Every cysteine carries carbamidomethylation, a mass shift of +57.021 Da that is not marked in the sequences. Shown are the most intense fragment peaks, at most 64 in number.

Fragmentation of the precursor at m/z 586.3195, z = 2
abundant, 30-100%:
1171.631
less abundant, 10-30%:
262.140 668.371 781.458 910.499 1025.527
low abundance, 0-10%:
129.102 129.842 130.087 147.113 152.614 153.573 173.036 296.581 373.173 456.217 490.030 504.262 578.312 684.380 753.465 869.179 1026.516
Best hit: RPSDIVLEDK, 0.99
Chemical formula: C50H86N14O18; Monoisotopic mass: 1170.6245 Da; Mass error: -0.0 ppm; Matched intensity: 89%; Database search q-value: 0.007; Neutral mass: 1170.624 Da
Fragment matches:
- 1171.631: p
- 910.499: b8
- 262.140: y2
- 668.371: b6
- 1025.527: b9
- 781.458: b7
- 147.113: y1
- 456.217: b4
- 129.102: y1-H2O
- 504.262: y4
- 373.173: y3-H2O
- 753.465: a7
- 130.087: y1-NH3

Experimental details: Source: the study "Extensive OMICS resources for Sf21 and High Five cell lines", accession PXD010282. Species in the dataset: Spodoptera frugiperda and Trichoplusia ni. Recorded for this sample: strain: High Five; material: cells; extract: tryptic peptides, high pH reversed-phase prefractionated; method: MaxQuant Andromeda peak list, HCD FTMS. Proteins were cut into peptides with trypsin. Peaks come from MaxQuant's processed lists, in which most multiply charged fragments are given as 1+.